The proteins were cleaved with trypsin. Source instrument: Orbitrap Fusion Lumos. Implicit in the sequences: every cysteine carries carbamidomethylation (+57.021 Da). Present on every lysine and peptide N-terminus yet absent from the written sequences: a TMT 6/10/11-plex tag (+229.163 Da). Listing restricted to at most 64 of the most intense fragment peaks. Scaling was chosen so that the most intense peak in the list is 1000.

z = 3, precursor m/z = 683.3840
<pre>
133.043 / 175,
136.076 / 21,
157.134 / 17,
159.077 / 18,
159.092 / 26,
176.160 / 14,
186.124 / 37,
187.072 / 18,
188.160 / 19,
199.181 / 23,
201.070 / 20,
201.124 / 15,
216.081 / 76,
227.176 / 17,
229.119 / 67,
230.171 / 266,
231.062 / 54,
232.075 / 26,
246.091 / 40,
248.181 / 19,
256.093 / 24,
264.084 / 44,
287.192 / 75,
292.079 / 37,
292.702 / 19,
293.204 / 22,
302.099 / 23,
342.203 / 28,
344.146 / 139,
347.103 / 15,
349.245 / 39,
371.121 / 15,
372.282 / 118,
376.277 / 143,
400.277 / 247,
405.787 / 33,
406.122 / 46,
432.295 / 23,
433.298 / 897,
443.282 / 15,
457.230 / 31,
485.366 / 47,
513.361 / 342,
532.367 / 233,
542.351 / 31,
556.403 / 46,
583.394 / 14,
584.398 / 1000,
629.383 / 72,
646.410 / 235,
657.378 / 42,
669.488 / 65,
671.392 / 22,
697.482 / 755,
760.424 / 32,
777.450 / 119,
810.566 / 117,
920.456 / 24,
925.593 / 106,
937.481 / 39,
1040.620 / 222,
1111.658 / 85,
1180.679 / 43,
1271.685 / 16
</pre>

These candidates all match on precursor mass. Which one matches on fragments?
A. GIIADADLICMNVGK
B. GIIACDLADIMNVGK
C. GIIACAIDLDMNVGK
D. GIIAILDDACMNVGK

D (GIIAILDDACMNVGK).

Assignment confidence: very high, 99%
Fragment assignments:
y1	376.277
y2	433.298
y3	532.367
y4	646.410
y5	777.450
y6	937.481
b1	287.192
b2	400.277
b3	513.361
b4	584.398
b5	697.482
b6	810.566
b7	925.593
b8	1040.620
b9	1111.658
b10	1271.685
y4-NH3	629.383
y5-NH3	760.424
y6-NH3	920.456
a2	372.282
a3	485.366
a4	556.403
a5	669.488
DA-CO internal	159.077
DA internal	187.072
II-CO internal	199.181
LD-CO internal	201.124
II internal	227.176
LD internal	229.119
DD internal	231.062
AC internal	232.075
MN internal	246.091
CM-CO internal	264.084
CM internal	292.079
DDA internal	302.099
ILD internal	342.203
LDD internal	344.146
DAC internal	347.103
CMN internal	406.122
ILDD internal	457.230
immonium C(cam)	133.043
intact tag	230.171